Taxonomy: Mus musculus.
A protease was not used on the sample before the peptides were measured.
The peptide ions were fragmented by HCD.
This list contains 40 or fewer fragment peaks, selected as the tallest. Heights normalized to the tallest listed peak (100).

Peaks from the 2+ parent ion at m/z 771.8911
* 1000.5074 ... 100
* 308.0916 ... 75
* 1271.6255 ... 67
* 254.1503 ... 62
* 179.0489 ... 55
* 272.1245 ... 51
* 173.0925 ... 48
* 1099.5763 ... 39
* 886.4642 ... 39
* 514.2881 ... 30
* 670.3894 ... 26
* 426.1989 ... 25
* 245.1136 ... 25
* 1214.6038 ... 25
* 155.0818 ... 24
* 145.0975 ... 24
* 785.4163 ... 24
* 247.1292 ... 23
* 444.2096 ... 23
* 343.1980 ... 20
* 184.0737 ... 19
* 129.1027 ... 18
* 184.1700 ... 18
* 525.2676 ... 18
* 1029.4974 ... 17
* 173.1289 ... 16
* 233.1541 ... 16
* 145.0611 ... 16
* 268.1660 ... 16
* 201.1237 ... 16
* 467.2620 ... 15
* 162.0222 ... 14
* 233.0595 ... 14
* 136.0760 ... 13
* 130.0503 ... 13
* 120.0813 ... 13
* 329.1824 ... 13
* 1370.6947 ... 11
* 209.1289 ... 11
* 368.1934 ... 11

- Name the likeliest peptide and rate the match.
  1. ATVGDVNTDRPGLLD (very high)

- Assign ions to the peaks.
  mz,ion
247.13,y_2 +LD
514.29,y_5 +PGL
670.39,y_6 +R
785.42,y_7 +D
886.46,y_8 +T
1000.51,y_9 +N
1099.58,y_10 +V
1214.60,y_11 +D
1271.63,y_12 +G
1370.69,y_13 +V
173.09,b_2 +AT
329.18,b_4 +VG
444.21,b_5 +D
1029.50,b_10
155.08,b_2-H2O
254.15,b_3-H2O
426.20,b_5-H2O
525.27,b_6-H2O
145.10,a_2
173.13,int. TV-CO
201.12,int. TV
268.17,int. PGL
272.12,int. VGD

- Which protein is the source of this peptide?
  Acyl-CoA-binding protein (Dbi, P31786), residues 35 to 49.

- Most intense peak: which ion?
  m/z 1000.5074 represents y_9, namely the last 9 residues (NTDRPGLLD), charge 1+.